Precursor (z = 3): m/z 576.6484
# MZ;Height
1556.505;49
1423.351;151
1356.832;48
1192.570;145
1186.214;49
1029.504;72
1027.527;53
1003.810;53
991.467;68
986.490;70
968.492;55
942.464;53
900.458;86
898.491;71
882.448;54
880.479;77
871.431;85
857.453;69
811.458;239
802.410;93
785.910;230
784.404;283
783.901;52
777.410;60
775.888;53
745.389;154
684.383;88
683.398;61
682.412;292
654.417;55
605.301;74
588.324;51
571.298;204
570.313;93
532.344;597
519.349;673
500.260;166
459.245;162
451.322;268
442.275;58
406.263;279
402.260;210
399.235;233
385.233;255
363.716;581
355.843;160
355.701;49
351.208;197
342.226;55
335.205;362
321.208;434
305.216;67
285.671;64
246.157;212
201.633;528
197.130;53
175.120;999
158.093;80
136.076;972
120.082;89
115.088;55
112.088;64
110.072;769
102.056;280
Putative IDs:
  (tmtpro)-TLYESELADARR (99%)
Modified residues: a TMTpro tag on the N-terminus | Chemical formula: C68[13C]7H123N19[15N]2O25 | Calculated mass: 1726.9175 Da | Explained intensity: 54% | Cleavages seen: 9 of 11 | Residues the ladder does not order: A8-D9, A10-R11
Ion assignments:
175.120: y1
136.076: imm Y
519.349: b2
201.633: y3^2+
682.412: b3
102.056: imm E
406.263: b1
385.233: y3-17
811.458: b4
402.260: y3
571.298: y5-17
351.208: y6^2+
500.260: y4-17
459.245: y8^2+
1192.570: y10-17
570.313: y5-18
684.383: y6-17
900.458: y8-17
158.093: y1-17
880.479: b5-18
605.301: y10^2+
1029.504: y9-17
898.491: b5
305.216: tag ion
112.088: imm R-17
683.398: y6-18
777.410: b11^2+
654.417: a3
1027.527: b6
588.324: y5

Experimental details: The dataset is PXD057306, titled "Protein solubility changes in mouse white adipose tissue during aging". The analysed material came from Mus musculus. Sample details: run type: fraction series; material: white adipose tissue; fraction: basic pH reverse phase fraction 19. Protein digestion was performed with trypsin. Which instrument and fragmentation? Q Exactive HF and HCD.